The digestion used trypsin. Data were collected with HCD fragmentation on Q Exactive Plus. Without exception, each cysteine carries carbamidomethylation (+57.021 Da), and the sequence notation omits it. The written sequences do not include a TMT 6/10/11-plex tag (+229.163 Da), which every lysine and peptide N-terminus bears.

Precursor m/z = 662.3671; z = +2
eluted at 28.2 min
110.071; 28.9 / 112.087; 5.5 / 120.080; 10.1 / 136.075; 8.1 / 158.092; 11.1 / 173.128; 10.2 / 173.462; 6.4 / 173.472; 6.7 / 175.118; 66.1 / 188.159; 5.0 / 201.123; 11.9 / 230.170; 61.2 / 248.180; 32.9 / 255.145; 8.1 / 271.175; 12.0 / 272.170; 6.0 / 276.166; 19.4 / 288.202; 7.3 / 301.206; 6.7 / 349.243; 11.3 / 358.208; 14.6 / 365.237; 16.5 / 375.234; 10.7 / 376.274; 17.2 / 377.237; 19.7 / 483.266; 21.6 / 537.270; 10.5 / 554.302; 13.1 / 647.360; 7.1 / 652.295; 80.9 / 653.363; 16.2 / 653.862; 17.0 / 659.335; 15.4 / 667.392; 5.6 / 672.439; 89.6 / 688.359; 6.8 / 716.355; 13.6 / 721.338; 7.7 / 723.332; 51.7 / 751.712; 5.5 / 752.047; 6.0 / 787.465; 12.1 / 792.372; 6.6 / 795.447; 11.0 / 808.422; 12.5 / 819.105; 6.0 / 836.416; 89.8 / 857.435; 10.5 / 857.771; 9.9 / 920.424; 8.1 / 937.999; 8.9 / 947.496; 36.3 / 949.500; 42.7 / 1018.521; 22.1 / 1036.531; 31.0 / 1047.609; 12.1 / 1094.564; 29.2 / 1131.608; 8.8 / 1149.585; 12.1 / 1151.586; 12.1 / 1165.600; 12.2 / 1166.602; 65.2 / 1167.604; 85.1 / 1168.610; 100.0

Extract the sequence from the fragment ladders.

Neutral mass 1322.720 Da (precursor m/z 662.3671, 2+).

The y ions, taken from the C-terminus, build up from water plus a proton (19.018):
y1 175.118: +156.100 = R
y2 288.202: +113.084 = L/I
y3 375.234: +87.032 = S
y 672.439: +297.205 = residues not identified by this step
y 787.465: +115.026 = D
y 947.496: +160.031 = C(+57.02)
Mass difference, last y ion to MH+: 376.23 = F with the terminal +229.16

We read the b series from the N-terminus, starting from a proton (1.007):
b1 377.237: +376.230 = F with the terminal +229.16
b2 537.270: +160.033 = C(+57.02)
b3 652.295: +115.025 = D
b4 723.332: +71.037 = A
b5 836.416: +113.084 = L/I
b6 949.500: +113.084 = L/I
b7 1036.531: +87.031 = S
(MH+ - H2O) less the final b ion: 269.19 = tentatively L/I + R, order unknown

The peptide in the match is FCDALISIR, at 1322.722 Da by calculation. The steps do not tell L from I, so the letters chosen there are not shown by the ladders.

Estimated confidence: 0.99
Peak annotations: [(112.087, "imm. R-NH3"), (120.080, "imm. F"), (158.092, "y1-NH3"), (173.128, "int(IS-CO)"), (175.118, "y1"), (201.123, "int(IS)"), (230.170, "intact tag"), (271.175, "y2-NH3"), (288.202, "y2"), (301.206, "y5 2+"), (349.243, "a1"), (358.208, "y3-NH3"), (375.234, "y3"), (377.237, "b1"), (537.270, "b2"), (652.295, "b3"), (653.363, "precursor-H2O 2+"), (653.862, "precursor-H2O 2+ iso1"), (672.439, "y6"), (723.332, "b4"), (787.465, "y7"), (808.422, "a5"), (836.416, "b5"), (947.496, "y8"), (949.500, "b6"), (1018.521, "b7-H2O"), (1036.531, "b7"), (1131.608, "b8-H2O")]